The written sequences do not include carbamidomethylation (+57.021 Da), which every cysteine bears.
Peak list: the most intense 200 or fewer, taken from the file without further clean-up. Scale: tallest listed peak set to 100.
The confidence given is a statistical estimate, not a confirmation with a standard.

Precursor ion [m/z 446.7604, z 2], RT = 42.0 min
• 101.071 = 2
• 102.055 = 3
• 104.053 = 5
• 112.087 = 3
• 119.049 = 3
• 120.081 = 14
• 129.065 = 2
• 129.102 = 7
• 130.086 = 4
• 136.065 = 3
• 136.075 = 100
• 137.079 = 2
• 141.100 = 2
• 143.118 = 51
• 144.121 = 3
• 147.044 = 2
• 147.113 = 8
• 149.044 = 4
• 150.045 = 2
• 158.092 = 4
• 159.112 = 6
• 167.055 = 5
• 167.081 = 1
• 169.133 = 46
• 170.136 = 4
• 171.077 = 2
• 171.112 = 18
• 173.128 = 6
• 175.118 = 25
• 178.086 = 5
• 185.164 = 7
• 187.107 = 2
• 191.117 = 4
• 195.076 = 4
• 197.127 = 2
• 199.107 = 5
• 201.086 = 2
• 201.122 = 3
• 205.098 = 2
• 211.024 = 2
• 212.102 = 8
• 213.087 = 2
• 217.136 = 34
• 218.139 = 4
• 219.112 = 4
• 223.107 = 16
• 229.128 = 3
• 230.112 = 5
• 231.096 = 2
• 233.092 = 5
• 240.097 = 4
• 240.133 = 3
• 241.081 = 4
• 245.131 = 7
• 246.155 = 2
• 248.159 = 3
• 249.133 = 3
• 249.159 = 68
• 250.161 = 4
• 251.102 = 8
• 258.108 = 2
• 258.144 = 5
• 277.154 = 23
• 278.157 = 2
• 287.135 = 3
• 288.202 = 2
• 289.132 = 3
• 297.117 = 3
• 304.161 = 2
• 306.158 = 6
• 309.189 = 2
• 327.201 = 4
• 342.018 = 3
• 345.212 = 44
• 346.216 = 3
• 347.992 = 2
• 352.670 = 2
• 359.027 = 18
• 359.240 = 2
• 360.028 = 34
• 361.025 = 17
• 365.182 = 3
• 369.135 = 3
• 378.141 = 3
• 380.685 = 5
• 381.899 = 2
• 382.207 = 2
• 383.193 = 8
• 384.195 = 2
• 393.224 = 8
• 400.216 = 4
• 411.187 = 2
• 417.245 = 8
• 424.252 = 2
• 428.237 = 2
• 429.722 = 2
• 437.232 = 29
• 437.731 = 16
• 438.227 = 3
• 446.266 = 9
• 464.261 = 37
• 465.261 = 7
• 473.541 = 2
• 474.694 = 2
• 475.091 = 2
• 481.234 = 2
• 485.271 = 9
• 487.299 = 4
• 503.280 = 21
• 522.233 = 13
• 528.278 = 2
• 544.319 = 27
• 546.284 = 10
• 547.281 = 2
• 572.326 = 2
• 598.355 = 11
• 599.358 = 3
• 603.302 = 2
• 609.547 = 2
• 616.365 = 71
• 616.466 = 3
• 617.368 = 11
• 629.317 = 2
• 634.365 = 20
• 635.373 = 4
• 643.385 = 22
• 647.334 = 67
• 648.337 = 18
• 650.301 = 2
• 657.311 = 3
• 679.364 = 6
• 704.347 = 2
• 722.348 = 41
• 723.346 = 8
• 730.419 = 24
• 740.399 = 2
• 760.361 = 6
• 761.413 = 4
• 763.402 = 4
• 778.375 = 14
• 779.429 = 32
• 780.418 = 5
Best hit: IYLGTPTK (firm)
Chemical formula: C42H69N9O12 | Theoretical neutral mass: 891.5066 Da | Mass error: -0.4 ppm | Matched intensity: 31% | Backbone bonds with an ion: 6 of 7 | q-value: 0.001 | Order not fixed by the main ion series: G4-T5
Assignments:
129.102 y1-H2O
130.086 y1-NH3
136.075 imm. Y
137.079 imm. Y isotope
147.113 y1
248.159 y2
249.159 a2
250.161 a2 isotope
277.154 b2
278.157 b2 isotope
327.201 y3-H2O
345.212 y3
346.216 y3 isotope
485.271 y5-H2O
503.280 y5
598.355 y6-H2O
599.358 y6-H2O isotope
616.365 y6
617.368 y6 isotope
761.413 y7-H2O
779.429 y7
Probable second peptide in the scan: YSVGQALR, charge 2, m/z 447.25; its peaks: y1 175.118, b2 251.102, y2 288.202, y3 359.240, y4 487.299, y5 544.319, y6 643.385, y7 730.419

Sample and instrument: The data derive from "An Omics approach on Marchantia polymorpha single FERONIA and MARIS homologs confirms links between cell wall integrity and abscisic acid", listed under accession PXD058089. Taxon: Marchantia polymorpha. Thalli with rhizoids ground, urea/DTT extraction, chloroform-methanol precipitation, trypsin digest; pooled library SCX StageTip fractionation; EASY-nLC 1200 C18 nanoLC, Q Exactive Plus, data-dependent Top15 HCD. Conditions of this sample: run type: fraction series; material: thallus with rhizoids; pooled conditions: Tak-1, Tak-2, Mpfer-1, Mpmri-1; extract: strong cation exchange fractionation; fraction: SCX fraction 7. The proteins underwent trypsin digestion. Run on Q Exactive Plus, fragmented with HCD.